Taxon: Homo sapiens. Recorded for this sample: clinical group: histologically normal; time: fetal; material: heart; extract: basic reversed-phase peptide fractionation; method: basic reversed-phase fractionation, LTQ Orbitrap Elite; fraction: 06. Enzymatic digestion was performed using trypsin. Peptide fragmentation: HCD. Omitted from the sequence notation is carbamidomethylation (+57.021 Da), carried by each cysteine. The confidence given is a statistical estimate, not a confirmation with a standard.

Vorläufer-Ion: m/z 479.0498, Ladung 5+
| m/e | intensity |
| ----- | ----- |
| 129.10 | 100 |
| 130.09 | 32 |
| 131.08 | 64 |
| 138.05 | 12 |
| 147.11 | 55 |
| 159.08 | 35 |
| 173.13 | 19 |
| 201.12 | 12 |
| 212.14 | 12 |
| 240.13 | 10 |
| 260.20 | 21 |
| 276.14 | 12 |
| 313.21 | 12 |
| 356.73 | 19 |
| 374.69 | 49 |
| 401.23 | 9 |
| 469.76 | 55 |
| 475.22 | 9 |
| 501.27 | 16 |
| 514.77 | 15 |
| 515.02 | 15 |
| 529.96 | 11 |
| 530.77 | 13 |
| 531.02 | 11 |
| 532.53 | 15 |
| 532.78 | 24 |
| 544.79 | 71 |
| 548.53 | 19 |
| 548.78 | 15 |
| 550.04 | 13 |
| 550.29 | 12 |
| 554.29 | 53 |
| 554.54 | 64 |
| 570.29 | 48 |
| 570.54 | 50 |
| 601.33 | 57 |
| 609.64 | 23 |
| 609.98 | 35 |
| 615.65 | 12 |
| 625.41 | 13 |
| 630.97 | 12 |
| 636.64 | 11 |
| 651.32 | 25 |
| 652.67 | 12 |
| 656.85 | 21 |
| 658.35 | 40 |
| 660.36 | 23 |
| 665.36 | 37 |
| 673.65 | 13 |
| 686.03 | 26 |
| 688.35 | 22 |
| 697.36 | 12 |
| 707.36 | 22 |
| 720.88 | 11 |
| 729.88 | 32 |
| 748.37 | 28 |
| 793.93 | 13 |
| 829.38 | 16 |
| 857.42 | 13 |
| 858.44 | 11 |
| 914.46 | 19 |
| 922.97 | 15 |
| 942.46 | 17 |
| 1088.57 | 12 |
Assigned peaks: 147.11 y1 +K; 260.20 y2 +I; 401.23 y6^2; 501.27 y8^2 +AE; 1088.57 y9 +S; 544.79 y9^2; 601.33 y10^2 +L; 665.36 y11^2 +Q; 729.88 y12^2 +E; 793.93 y13^2 +K; 858.44 y14^2 +E; 922.97 y15^2 +E; 615.65 y15^3; 658.35 y16^3 +K; 707.36 y17^3 +M(+15.99); 201.12 b2 +IS; 129.10 y1-18; 130.09 y1-17; 656.85 y11-17^2; 720.88 y12-18^2; 914.46 y15-17^2; 173.13 a2
Interpretation: ISAM(+15.99)KEEKEQLSAERQEQIK, probability 0.99
Precursor error: +0.6 ppm
Explained intensity: 40%
Bonds covered: 14 of 19
Organism: Homo sapiens
Precursor neutral mass: 2390.213 Da
Stretches of unproven order: I1-S2, A13-E14, R15-Q18